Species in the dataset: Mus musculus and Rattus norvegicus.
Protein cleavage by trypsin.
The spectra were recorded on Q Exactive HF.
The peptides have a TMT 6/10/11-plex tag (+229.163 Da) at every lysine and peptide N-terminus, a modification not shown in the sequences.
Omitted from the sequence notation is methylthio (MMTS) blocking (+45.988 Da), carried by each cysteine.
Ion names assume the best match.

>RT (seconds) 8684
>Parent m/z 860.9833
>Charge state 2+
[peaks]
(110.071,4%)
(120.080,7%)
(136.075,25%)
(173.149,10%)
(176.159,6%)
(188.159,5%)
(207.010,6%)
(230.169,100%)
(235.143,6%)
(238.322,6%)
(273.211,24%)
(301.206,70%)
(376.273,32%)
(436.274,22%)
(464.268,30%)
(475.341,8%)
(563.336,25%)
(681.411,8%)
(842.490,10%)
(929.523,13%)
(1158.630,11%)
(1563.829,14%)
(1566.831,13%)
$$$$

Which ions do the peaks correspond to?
[(376.273, "y1+ +K"), (475.341, "y2+ +V"), (842.490, "y5+ +GYF"), (929.523, "y6+ +S"), (1158.630, "y8+ +TQ"), (301.206, "b1+ +A"), (464.268, "b2+ +Y"), (563.336, "b3+ +V"), (273.211, "a1+"), (436.274, "a2+"), (120.080, "immonium F"), (136.075, "immonium Y"), (230.169, "intact tag")]

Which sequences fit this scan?
AYVTQSGYFVK - secure